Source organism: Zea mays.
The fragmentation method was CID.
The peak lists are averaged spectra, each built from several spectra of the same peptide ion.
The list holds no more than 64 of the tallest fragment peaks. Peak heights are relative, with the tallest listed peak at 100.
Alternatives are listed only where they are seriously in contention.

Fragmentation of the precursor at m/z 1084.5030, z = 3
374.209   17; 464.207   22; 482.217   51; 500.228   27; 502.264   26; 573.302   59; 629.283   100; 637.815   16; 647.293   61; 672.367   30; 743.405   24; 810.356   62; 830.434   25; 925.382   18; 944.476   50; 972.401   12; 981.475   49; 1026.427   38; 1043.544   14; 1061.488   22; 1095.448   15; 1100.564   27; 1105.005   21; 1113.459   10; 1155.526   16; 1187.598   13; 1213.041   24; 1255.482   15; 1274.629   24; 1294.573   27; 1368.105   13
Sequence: QLSSTFYDTSC[Carbamidomethyl]PSAMSTISSGVNSAVAQQAR [high, 99%]
Chemical formula: C134H215N39O51S2; Explained intensity: 77%; Backbone bonds with an ion: 18 of 30; Protein match: Peroxidase 42 (PER42, A5H453); Residues: 30-60; Order taken from the database: Q1-T5, P12-I18, Q29-R31
Ions assigned:
- y3, 374.209
- b5-NH3, 500.228
- y4, 502.264
- y5, 573.302
- y13++, 637.815
- b6-NH3, 647.293
- y6, 672.367
- y7, 743.405
- b7-NH3, 810.356
- y8, 830.434
- b8-NH3, 925.382
- y9, 944.476
- y20++, 981.475
- b9-NH3, 1026.427
- y10, 1043.544
- y21++, 1061.488
- y11, 1100.564
- y22++, 1105.005
- b10-NH3, 1113.459
- y23++, 1155.526
- y12, 1187.598
- y24++, 1213.041
- y13, 1274.629
- y25++, 1294.573
- y26++, 1368.105